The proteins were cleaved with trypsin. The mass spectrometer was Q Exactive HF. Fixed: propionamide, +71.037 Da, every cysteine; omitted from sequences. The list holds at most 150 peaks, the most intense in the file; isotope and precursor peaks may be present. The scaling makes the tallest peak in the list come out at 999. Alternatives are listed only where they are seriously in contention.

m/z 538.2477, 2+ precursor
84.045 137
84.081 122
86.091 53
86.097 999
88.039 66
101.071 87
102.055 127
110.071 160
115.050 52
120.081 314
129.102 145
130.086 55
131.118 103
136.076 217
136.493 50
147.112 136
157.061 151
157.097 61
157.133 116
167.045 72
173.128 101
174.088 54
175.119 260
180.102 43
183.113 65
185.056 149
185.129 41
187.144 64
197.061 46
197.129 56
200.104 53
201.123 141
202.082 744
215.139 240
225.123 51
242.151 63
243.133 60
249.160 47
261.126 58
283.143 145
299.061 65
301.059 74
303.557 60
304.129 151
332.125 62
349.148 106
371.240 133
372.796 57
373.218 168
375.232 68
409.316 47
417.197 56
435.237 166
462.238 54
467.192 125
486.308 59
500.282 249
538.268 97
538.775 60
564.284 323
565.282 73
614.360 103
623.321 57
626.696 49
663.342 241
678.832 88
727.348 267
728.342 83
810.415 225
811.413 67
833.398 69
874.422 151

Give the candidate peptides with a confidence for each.
SNFYEIM[Oxidation]R (99%)

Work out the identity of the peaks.
175.12 y1
435.24 y3
564.28 y4
727.35 y5
874.42 y6
202.08 b2
349.15 b3
371.24 y3-64
500.28 y4-64
663.34 y5-64
810.42 y6-64
185.06 b2-17
332.13 b3-17
174.09 a2
215.14 internal-EI-28
225.12 internal-EI-18
243.13 internal-EI
261.13 internal-IM[Oxidation]
84.05 imm. E-18
86.10 imm. L/I
102.06 imm. E
120.08 imm. F
136.08 imm. Y
565.28 y4 M+1
811.41 y6-64 M+1